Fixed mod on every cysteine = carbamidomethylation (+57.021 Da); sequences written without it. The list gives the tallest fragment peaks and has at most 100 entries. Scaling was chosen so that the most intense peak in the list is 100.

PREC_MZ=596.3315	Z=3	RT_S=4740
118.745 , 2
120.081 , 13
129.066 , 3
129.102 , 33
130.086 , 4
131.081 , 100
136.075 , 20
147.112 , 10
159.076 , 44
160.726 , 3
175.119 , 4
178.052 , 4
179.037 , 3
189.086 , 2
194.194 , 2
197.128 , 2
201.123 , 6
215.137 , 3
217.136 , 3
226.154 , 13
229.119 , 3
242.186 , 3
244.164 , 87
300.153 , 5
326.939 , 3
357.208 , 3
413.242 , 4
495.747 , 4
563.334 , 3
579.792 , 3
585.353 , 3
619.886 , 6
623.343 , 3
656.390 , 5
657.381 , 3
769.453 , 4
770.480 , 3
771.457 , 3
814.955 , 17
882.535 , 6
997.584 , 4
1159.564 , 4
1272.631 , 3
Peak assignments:
* 147.112 = y1 +K
* 244.164 = y2 +P
* 585.353 = y5 +DLI
* 656.390 = y6 +A
* 997.584 = y9 +DIL
* 619.886 = y11++ +LK
* 814.955 = y15++
* 159.076 = b2 +SA
* 129.102 = y1-H2O
* 130.086 = y1-NH3
* 226.154 = y2-H2O
* 131.081 = a2
* 189.086 = internal-ST
* 201.123 = internal-N(deam)L-CO
* 229.119 = internal-N(deam)L
* 242.186 = internal-LK
* 300.153 = internal-LAD
Top candidate: SASSTN(deam)LKDILADLIPK
Match confidence: 99%
Calculated mass: 1785.9724 Da
Explained intensity: 76%
Protein: Citrate synthase, mitochondrial (CS, O75390)
Protein's organism: Homo sapiens
Measured neutral mass: 1785.973 Da

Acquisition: Organism(s): Homo sapiens. The sample: material: ejaculated spermatozoa. Which fragmentation method? HCD.